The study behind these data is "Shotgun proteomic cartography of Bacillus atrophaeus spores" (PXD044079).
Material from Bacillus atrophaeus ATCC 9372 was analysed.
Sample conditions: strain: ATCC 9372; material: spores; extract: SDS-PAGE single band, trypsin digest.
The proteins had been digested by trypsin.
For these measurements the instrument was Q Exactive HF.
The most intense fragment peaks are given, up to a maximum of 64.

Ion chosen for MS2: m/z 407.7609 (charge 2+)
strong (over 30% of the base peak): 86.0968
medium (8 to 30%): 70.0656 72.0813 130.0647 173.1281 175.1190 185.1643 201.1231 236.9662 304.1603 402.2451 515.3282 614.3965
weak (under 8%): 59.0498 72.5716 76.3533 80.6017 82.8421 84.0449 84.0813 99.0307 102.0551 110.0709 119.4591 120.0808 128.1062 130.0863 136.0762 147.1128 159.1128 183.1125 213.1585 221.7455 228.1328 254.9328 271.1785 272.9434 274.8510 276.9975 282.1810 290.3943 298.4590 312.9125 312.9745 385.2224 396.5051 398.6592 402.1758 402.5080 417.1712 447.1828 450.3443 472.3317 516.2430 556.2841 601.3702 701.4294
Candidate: LSVINLR
Confidence in the match: 99%
Also possible: none
Modifications: none | Bond coverage: 5 of 6 | Protein: Nucleoside-diphosphate-sugar epimerase (BATR1942_12880, A0ABN3ZER5) | Residues: 163-169 | Organism: Bacillus atrophaeus | Order not fixed by the main ion series: N5-L6
Fragment annotation:
86.10,imm(L/I)
72.08,imm(V)
515.33,y4
185.16,internal VI-CO
173.13,a2
175.12,y1
614.40,y5
201.12,b2
402.25,y3
701.43,y6
213.16,internal VI
282.18,b3-H2O
228.13,internal IN
183.11,b2-H2O
271.18,y2-NH3
385.22,y3-NH3